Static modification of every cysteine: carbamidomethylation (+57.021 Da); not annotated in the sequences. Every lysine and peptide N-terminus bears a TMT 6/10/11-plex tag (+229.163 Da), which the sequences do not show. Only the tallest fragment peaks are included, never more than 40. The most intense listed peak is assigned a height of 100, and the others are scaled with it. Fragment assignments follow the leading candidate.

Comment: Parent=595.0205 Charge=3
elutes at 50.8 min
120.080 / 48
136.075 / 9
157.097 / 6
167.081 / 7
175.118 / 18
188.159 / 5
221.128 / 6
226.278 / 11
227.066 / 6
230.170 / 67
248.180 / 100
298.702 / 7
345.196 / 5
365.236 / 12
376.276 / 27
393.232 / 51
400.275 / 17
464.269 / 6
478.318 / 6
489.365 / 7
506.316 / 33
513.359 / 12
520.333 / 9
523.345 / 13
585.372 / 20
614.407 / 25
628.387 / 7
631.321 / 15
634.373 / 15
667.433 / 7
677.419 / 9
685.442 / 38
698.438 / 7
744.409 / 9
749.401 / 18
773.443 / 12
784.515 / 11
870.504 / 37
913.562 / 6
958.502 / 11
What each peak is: 175.12 -> y1, 585.37 -> y5, 773.44 -> y7, 870.50 -> y8, 400.28 -> b2, 513.36 -> b3, 614.41 -> b4, 685.44 -> b5, 784.52 -> b6, 913.56 -> b7, 667.43 -> b5-H2O, 230.17 -> intact tag
Leading candidate: GIITAVEPSTPTVLR, high, 99%
Elemental formula: C77[13C]4H140N19[15N]O24
Calculated monoisotopic mass: 1782.0454 Da
Precursor mass error: -3.2 ppm
Matched intensity: 37%
Protein: Nuclear receptor corepressor 2 (NCOR2, Q9Y618)
Protein positions: 1882-1896
Species: Homo sapiens
Residues whose order the peaks leave open: G1-I2, S9-T10, P11-L14

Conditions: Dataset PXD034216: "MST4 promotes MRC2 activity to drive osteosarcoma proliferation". Organism: Homo sapiens. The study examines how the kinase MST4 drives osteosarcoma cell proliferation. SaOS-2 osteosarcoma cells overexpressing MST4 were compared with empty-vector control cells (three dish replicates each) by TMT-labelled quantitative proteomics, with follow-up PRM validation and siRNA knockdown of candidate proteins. Sample details: strain: SaOS-2; material: osteosarcoma cells; tmt mix: MST4 overexpression and empty vector control, three replicates each. The protease used was trypsin. The spectra come from Orbitrap Fusion, and fragmentation was by HCD.